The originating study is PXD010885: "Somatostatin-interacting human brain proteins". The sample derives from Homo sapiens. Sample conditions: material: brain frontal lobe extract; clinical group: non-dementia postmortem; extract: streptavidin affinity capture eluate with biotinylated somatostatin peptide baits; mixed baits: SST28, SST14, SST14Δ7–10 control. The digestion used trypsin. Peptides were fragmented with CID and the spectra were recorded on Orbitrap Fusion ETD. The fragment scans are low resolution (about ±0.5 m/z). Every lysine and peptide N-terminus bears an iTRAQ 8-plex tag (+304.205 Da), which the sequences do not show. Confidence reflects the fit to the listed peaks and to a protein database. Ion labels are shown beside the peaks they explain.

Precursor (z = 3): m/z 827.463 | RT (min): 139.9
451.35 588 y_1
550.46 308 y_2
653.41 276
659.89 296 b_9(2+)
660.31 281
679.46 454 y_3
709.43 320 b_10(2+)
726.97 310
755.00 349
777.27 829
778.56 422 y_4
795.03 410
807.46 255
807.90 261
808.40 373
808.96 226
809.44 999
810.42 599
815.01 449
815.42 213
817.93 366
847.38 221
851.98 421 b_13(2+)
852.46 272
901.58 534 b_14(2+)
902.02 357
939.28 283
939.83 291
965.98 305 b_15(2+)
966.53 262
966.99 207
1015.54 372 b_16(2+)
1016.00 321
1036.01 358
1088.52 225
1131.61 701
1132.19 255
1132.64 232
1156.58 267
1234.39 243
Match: MQINAEEVVVGDLVEVK (0.90)
PTMs: only the fixed ones
Elemental formula: C95[13C]14H186N26[15N]2O34S
Monoisotopic mass: 2479.3817 Da
Share of listed intensity explained: 27%
Bond coverage: 6 of 16
Organism: Homo sapiens
Observed mass: 2479.367 Da
Residues whose order the peaks leave open: M1-V9, G11-L13